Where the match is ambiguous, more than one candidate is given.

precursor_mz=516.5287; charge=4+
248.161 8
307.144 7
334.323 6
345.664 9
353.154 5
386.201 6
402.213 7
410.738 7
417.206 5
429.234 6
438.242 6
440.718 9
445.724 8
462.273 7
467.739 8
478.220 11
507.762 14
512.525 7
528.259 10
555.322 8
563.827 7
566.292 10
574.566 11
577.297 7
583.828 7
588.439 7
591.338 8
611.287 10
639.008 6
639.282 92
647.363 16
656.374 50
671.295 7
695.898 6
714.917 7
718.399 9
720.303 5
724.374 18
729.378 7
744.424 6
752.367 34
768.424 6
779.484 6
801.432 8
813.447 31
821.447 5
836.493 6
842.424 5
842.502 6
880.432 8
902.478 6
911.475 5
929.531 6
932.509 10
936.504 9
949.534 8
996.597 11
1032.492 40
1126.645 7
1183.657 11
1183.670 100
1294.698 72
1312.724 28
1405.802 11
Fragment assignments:
mz,ion
248.161,y2
813.447,y6
1126.645,y9
563.827,y9^2
1183.670,y10
656.374,y11^2
353.154,b3
639.282,b6
752.367,b7
880.432,b8
440.718,b8^2
583.828,y10-17^2
1294.698,y11-17
647.363,y11-18^2
768.424,y13-17^2
611.287,a6
724.374,a7
386.201,IQGS internal
429.234,VK(+86.04)D internal
566.292,HVK(+86.04)D internal
Assignment: NTHTGQIQGSLIHVK(+86.04)DTK
Estimated confidence: 35%

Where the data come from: Taxonomy: Mus musculus. The enzyme used for digestion was trypsin. For these measurements the instrument was timsTOF Pro. Charge deconvolution was applied to those fragments whose charge was readable.